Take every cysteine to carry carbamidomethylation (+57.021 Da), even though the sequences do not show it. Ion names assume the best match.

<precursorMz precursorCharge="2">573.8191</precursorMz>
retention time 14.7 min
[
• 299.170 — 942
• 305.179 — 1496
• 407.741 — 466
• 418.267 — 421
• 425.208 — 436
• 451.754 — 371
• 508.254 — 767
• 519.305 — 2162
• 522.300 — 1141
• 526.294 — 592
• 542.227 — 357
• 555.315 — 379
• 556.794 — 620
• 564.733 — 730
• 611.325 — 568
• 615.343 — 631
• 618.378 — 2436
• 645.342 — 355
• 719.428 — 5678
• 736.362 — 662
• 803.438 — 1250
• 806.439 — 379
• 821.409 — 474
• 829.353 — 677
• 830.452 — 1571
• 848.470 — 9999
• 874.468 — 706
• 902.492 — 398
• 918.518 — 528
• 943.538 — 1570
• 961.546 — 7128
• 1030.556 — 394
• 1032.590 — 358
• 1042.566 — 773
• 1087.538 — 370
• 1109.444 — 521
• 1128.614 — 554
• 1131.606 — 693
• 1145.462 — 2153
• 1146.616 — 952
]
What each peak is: y(3)+ +ASK 305.179, y(4)+ +I 418.267, y(5)+ +T 519.305, y(6)+ +V 618.378, y(7)+ +T 719.428, y(8)+ +E 848.470, y(9)+ +L 961.546, y(10)+ +A 1032.590, b(3)+ +NAL 299.170, y(8)-H2O+ 830.452, y(9)-H2O+ 943.538
Matches:
* NALETVTIASK [0.99]
Monoisotopic mass: 1145.6292 Da
Precursor error: -4.8 ppm
Explained intensity: 64%
Bond coverage: 8 of 10
Precursor neutral mass: 1145.624 Da
Peptide ends: one end was not made by the enzyme

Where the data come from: The protein sample was treated with trypsin for digestion. Spectra were acquired on timsTOF Pro.